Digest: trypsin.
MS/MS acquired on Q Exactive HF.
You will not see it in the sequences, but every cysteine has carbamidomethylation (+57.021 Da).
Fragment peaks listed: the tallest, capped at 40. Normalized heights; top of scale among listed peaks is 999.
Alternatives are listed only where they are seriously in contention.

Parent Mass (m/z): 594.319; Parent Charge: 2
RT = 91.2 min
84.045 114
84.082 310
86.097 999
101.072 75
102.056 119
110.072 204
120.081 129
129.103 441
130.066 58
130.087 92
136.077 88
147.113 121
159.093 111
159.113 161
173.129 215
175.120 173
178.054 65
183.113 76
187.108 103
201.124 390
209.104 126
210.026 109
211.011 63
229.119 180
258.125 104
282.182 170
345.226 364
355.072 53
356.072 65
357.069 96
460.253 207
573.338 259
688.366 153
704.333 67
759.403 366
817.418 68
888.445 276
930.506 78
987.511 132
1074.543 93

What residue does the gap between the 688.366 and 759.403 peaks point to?
Delta = 71.037; match: alanine (A) (residue mass 71.037).

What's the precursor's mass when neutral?
The value is 1186.623 Da, the product of (m/z − 1.00728) and 2.

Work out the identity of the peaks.
175.12 [y1 +R], 345.23 [y3 +GL], 460.25 [y4 +N[Deamidated]], 573.34 [y5 +I], 688.37 [y6 +D], 759.40 [y7 +A], 888.45 [y8 +E], 987.51 [y9 +V], 1074.54 [y10 +S], 201.12 [b2 +LS], 183.11 [b2-H2O], 282.18 [b3-H2O], 173.13 [a2], 159.11 [int(SV-CO)], 187.11 [int(SV)], 229.12 [int(VE)], 84.05 [E-H2O immonium], 86.10 [L/I immonium], 102.06 [E immonium]

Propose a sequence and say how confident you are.
LSVEADIN[Deamidated]GLR
Assignment confidence: 0.99